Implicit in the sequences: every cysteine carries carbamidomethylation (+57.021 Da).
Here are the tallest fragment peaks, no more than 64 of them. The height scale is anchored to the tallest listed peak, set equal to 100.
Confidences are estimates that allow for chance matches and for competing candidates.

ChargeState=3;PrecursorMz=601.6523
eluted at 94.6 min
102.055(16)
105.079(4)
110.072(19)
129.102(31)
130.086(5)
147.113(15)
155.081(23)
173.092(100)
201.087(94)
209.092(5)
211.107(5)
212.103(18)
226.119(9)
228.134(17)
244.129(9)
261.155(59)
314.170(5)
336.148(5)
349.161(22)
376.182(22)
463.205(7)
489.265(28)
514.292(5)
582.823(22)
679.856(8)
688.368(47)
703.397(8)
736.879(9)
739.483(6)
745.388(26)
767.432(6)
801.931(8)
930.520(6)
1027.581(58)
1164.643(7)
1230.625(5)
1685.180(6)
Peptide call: AEINPNHPNLTILDNK
Probability: 0.99
PTMs: none; Molecular formula: C78H127N23O26; Monoisotopic mass: 1801.9323 Da; Precursor mass error: +1.6 ppm; Share of listed intensity explained: 90%; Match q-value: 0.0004; Observed mass: 1801.935 Da; Stretches of unproven order: A1-E2, P5-N6, N9-L10, T11-I12
Matched peaks:
102.055(16) "imm(E)"
105.079(4) "n/a"
110.072(19) "imm(H)"
129.102(31) "y1-18"
130.086(5) "y1-17"
147.113(15) "y1"
155.081(23) "n/a"
173.092(100) "a2"
201.087(94) "b2"
209.092(5) "n/a"
211.107(5) "n/a"
212.103(18) "internal NP"
226.119(9) "n/a"
228.134(17) "internal IN"
244.129(9) "y2-17"
261.155(59) "y2"
314.170(5) "b3"
336.148(5) "n/a"
349.161(22) "internal PNH"
376.182(22) "y3"
463.205(7) "internal NPNH"
489.265(28) "y4"
514.292(5) "y9^2+"
582.823(22) "y10^2+"
679.856(8) "y12-17^2+"
688.368(47) "y12^2+"
703.397(8) "y6"
736.879(9) "y13-17^2+"
739.483(6) "n/a"
745.388(26) "y13^2+"
767.432(6) "n/a"
801.931(8) "y14^2+"
930.520(6) "y8"
1027.581(58) "y9"
1164.643(7) "y10"
1230.625(5) "n/a"
1685.180(6) "n/a"

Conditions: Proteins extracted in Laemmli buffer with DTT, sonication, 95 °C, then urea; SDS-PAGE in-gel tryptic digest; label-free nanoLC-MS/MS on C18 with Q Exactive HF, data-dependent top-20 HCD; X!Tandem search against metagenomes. The sample: organism: microbial mat metagenome (Epsilon- and Gammaproteobacteria); material: filamentous microbial biofilm; setting: shallow-water marine gas vent, about 3 m depth; extract: total protein, Laemmli buffer and urea, in-gel trypsin digest; method: label-free nanoLC-MS/MS, C18, Q Exactive HF, data-dependent acquisition. Proteins were proteolysed with trypsin.